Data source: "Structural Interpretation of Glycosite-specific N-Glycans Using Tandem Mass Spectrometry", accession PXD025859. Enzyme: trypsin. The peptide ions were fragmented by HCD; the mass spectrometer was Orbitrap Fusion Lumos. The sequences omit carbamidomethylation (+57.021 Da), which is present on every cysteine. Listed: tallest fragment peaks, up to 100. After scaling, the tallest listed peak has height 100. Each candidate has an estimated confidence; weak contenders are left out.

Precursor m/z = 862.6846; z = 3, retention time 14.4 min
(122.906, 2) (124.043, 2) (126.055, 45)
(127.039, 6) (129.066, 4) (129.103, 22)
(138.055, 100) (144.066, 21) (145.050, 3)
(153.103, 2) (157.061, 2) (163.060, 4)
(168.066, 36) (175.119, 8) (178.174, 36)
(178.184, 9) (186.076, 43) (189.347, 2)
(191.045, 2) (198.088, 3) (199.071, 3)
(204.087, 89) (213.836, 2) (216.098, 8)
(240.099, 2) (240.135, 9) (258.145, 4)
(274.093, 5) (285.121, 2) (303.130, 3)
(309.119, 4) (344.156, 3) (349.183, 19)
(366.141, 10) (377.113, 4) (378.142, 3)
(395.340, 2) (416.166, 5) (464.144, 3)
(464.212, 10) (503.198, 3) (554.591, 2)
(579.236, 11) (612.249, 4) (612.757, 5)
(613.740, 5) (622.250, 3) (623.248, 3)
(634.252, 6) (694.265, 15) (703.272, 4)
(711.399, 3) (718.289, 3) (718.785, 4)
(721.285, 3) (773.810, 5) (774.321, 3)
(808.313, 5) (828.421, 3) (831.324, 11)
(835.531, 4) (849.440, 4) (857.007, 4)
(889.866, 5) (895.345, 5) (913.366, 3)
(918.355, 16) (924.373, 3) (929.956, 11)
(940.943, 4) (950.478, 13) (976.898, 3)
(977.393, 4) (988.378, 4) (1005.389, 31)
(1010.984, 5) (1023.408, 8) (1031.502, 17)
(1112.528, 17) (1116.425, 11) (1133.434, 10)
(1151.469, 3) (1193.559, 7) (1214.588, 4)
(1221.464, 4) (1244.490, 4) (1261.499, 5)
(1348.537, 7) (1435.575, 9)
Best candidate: KECSESSSQQSSQQSSHDDDSSR
ID confidence: confident
Modifications: only the fixed ones
Precursor mass error: +5.9 ppm
Share of listed intensity explained: 32%
Cleavages seen: 18 of 22
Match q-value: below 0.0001
Neutral mass: 2585.032 Da
Order not shown by the fragments: K1-E2, C3-E5
Peak assignments: [(175.12, "y1"), (240.14, "b2-H2O"), (258.15, "b2"), (285.12, "SSQ-H2O internal"), (303.13, "SSQ internal"), (309.12, "b5-NH3++"), (344.16, "SQQ internal"), (349.18, "y3"), (377.11, "ECS internal"), (416.17, "y7++"), (464.14, "CSES internal"), (464.21, "y4"), (503.20, "y9++"), (579.24, "y5"), (622.25, "y11-H2O++"), (634.25, "b5"), (694.27, "y6"), (703.27, "b6-H2O"), (718.29, "y13++"), (718.79, "b13-NH3++"), (721.29, "b6"), (773.81, "y14-NH3++"), (808.31, "b7"), (831.32, "y7"), (857.01, "precursor-NH3+++"), (889.87, "y16++"), (895.35, "b8"), (918.36, "y8"), (924.37, "y17-H2O++"), (976.90, "y18++"), (977.39, "y18++ M+1"), (1005.39, "y9"), (1023.41, "b9"), (1116.43, "y10-NH3"), (1133.43, "y10"), (1151.47, "b10"), (1221.46, "b11-NH3"), (1244.49, "y11-NH3"), (1261.50, "y11"), (1348.54, "y12"), (1435.58, "y13")]